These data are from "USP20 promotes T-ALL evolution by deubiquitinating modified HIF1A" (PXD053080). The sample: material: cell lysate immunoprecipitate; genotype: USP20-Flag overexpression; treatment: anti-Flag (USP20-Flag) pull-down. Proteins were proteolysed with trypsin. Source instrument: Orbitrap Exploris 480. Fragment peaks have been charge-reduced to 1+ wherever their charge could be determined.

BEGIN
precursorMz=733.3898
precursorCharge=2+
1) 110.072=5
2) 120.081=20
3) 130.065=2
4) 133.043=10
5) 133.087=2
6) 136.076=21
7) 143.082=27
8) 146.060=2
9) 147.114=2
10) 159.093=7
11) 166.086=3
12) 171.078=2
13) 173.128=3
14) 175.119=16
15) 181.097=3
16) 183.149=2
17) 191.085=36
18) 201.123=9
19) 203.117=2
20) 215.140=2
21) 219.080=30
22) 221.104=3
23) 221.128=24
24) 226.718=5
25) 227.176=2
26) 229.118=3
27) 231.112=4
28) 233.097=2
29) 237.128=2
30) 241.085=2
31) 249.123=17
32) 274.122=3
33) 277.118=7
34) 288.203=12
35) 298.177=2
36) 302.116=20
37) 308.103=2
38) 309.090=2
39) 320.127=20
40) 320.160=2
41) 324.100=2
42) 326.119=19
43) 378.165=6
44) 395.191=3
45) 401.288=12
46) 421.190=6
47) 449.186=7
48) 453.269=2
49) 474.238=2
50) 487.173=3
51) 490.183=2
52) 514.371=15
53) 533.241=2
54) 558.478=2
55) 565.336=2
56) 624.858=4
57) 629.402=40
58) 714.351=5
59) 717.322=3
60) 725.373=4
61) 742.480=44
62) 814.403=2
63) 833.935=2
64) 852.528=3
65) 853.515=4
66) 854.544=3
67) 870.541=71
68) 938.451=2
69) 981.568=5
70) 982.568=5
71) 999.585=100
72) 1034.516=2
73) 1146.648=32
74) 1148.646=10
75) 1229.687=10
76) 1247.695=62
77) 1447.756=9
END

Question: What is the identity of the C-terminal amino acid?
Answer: That is arginine (R).

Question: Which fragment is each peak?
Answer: 175.12 -> y1 +R | 288.20 -> y2 +L | 401.29 -> y3 +L | 514.37 -> y4 +L | 629.40 -> y5 +D | 742.48 -> y6 +L | 870.54 -> y7 +Q | 999.59 -> y8 +E | 1146.65 -> y9 +F | 1247.70 -> y10 +T | 219.08 -> b2 +SM | 320.13 -> b3 +T | 852.53 -> y7-H2O | 853.52 -> y7-NH3 | 981.57 -> y8-H2O | 982.57 -> y8-NH3 | 1229.69 -> y10-H2O | 302.12 -> b3-H2O | 449.19 -> b4-H2O | 191.09 -> a2 | 201.12 -> internal LD-CO | 221.13 -> internal TF-CO | 227.18 -> internal LL | 229.12 -> internal LD | 231.11 -> internal TF-H2O | 233.10 -> internal MT | 249.12 -> internal TF | 277.12 -> internal FE | 378.17 -> internal TFE | 120.08 -> imm. F

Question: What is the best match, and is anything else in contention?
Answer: SMTFEQLDLLLR
Match confidence: 0.99
Alternative assignments: -

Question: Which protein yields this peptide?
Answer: E3 ubiquitin-protein ligase HERC2 (HERC2, O95714), residues 796 to 807.

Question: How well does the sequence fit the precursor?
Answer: A theoretical m/z of 733.3896 puts the error at +0.3 ppm.

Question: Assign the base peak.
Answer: Peak m/z 999.585 -> y8: the last 8 residues (EQLDLLLR), charge 1+.

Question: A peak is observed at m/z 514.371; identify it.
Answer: m/z 514.371 is labelled y4, which refers to the last 4 residues (LLLR), charge 1+.